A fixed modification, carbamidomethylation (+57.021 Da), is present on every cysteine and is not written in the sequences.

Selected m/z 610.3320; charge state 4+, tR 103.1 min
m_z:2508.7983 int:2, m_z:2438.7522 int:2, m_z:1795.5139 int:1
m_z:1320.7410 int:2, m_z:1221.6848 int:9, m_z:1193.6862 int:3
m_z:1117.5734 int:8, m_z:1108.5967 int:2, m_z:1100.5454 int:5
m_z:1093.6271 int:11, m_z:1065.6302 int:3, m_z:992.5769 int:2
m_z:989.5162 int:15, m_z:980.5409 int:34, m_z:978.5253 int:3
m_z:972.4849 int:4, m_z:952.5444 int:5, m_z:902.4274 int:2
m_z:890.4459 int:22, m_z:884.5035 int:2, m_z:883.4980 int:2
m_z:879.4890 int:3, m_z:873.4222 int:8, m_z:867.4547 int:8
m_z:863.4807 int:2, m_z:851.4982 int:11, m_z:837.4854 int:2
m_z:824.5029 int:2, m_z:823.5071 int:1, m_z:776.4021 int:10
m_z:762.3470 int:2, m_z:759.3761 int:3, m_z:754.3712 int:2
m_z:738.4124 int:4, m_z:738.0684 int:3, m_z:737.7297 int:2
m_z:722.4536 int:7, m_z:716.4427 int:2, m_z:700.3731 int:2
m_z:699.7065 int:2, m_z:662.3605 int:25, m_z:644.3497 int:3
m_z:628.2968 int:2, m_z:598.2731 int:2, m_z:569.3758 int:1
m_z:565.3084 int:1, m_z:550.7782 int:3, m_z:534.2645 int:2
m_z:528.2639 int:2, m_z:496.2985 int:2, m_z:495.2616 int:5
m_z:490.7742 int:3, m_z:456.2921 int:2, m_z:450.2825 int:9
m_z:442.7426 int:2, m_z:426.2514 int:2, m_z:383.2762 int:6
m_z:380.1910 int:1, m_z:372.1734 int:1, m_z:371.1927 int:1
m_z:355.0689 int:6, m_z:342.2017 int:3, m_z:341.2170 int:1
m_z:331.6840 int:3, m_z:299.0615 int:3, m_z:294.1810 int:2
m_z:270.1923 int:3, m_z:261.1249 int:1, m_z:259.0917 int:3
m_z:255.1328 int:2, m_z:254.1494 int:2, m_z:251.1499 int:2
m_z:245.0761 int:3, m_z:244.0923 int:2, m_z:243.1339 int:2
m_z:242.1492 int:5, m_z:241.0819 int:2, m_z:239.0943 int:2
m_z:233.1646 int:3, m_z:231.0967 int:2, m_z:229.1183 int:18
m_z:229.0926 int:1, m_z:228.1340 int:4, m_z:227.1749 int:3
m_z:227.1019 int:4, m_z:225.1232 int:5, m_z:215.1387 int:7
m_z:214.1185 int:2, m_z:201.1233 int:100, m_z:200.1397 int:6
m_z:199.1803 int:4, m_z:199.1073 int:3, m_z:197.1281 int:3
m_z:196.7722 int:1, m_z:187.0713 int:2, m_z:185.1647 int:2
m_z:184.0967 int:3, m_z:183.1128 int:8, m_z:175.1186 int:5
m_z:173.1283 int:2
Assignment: DILLRPELEEIQVNNPDRFK
Estimated confidence: high, 99%
Modifications: none; Calculated monoisotopic mass: 2437.2965 Da; Precursor mass error: +1.0 ppm; Cleavages seen: 11 of 19; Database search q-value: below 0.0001; Order not shown by the fragments: D1-I2, L4-E7, L8-I11, F19-K20
Fragment assignments: a2 at 201.1233; y5 at 662.3605; y7 at 890.4459; b2 at 229.1183; y8 at 989.5162; y6 at 776.4021; y3 at 450.2825; y7-NH3 at 873.4222; y9 at 1117.5734; internal EL-CO at 215.1387; internal LLR at 383.2762; internal QV-CO at 200.1397; internal IQ at 242.1492; y9-NH3 at 1100.5454; internal EL-H2O at 225.1232; y8++ at 495.2616; y8-NH3 at 972.4849; internal QV at 228.1340; internal PE at 227.1019; internal IL-CO at 199.1803; y9-NH3++ at 550.7782; internal IL at 227.1749; internal EE at 259.0917; y5-H2O at 644.3497; b3 at 342.2017; y5++ at 331.6840; y6-NH3 at 759.3761; internal LR at 270.1923; internal PE-CO at 199.1073; internal EL at 243.1339; y2 at 294.1810; y17+++ at 699.7065; internal VN at 214.1185; b7 at 837.4854; internal EE-H2O at 241.0819; internal PELEE at 598.2731; internal EE-CO at 231.0967; internal NN at 229.0926; internal IQV at 341.2170; internal EIQ at 371.1927; y6-NH3++ at 380.1910; internal ELE at 372.1734; y4 at 565.3084

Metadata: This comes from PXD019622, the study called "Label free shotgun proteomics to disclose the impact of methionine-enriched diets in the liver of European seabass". The material is from Dicentrarchus labrax. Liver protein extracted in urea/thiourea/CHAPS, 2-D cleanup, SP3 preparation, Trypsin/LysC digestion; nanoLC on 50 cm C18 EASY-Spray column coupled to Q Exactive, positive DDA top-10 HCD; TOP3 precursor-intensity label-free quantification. Recorded for this sample: material: liver; time: 85 days of feeding. Digestion enzyme: trypsin. Acquisition instrument: Q Exactive.